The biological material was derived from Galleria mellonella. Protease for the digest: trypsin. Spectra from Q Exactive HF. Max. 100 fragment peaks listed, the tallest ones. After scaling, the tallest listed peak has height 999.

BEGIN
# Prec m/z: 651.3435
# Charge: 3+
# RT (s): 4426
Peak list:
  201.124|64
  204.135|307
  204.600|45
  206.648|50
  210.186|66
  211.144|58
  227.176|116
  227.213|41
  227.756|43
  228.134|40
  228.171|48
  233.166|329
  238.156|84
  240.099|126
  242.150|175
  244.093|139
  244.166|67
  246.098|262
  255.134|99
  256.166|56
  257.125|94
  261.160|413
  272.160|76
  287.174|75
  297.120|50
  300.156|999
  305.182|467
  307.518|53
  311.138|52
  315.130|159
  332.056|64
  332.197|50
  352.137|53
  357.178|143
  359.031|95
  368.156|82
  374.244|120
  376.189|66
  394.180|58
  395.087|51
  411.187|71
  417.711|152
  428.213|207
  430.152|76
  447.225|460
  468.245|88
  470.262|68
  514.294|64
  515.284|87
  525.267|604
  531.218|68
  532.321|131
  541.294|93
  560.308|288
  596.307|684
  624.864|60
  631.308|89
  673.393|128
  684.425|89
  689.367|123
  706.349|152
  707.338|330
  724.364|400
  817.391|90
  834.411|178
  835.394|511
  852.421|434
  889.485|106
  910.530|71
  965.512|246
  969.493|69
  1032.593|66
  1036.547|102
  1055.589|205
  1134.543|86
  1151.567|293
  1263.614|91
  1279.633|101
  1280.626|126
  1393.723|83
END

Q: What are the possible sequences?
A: DALFLIQDAIQQAGYTGK
Reliability: 0.99

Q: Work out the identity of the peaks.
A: 300.16 = b3; 596.31 = y6; 525.27 = y5; 835.39 = y8-NH3; 305.18 = y3; 447.23 = b4; 852.42 = y8; 261.16 = int. LF; 724.36 = y7; 707.34 = y7-NH3; 233.17 = int. LF-CO; 204.14 = y2; 1151.57 = y11; 560.31 = b5; 965.51 = y9; 428.21 = int. IQDA; 834.41 = y8-H2O; 242.15 = int. IQ; 315.13 = int. QDA; 417.71 = y8-H2O(2+); 706.35 = y7-H2O; 357.18 = int. IQD; 244.09 = int. QD; 673.39 = b6; 1280.63 = y12 M+1; 374.24 = int. LFL; 227.18 = int. LI; 1036.55 = y10; 1279.63 = y12; 257.13 = int. QQ; 631.31 = y12-H2O(2+); 468.25 = y4; 1134.54 = y11-NH3; 272.16 = a3; 287.17 = y3-H2O; 470.26 = int. LIQD; 332.20 = int. ALF

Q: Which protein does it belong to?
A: Enolase (LOC113520526, A0A6J1X640), residues 222 to 239 (shared; other genes: 1).

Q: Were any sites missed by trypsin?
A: Missed sites: 0.